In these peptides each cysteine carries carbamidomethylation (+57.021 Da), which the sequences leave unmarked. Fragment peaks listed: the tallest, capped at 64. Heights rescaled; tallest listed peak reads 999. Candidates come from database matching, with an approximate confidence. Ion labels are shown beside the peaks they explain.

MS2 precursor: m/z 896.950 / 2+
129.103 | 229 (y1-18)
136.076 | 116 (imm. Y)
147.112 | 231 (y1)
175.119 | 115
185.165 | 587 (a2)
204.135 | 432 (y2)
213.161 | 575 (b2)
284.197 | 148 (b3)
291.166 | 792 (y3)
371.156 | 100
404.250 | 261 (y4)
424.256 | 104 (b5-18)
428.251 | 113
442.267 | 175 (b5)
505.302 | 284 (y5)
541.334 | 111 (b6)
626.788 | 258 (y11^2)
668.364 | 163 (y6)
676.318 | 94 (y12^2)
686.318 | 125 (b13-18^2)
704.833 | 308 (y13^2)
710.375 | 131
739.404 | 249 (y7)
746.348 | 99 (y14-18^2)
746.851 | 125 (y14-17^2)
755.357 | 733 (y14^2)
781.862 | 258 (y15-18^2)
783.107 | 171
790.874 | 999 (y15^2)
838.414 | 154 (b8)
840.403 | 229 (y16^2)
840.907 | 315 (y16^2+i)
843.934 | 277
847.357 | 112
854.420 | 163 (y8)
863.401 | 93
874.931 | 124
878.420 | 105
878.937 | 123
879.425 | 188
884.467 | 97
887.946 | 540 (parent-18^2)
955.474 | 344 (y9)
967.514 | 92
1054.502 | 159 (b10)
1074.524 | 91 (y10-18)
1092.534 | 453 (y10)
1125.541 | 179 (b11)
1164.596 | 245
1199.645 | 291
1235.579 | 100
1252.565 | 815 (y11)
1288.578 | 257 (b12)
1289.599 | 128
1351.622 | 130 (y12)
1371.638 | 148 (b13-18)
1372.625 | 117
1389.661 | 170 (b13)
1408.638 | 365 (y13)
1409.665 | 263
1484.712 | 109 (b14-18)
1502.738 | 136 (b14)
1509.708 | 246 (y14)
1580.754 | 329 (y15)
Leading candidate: IVATGVCHTDAYTLSGK
Estimated confidence: very strong
Chemical formula: C77H125N21O26S; Share of listed intensity explained: 81%; Bonds covered: 16 of 16; Measured neutral mass: 1791.885 Da

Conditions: Proteolysis was carried out with trypsin. The fragmentation method was HCD, and the measurements were made on LTQ Orbitrap Elite.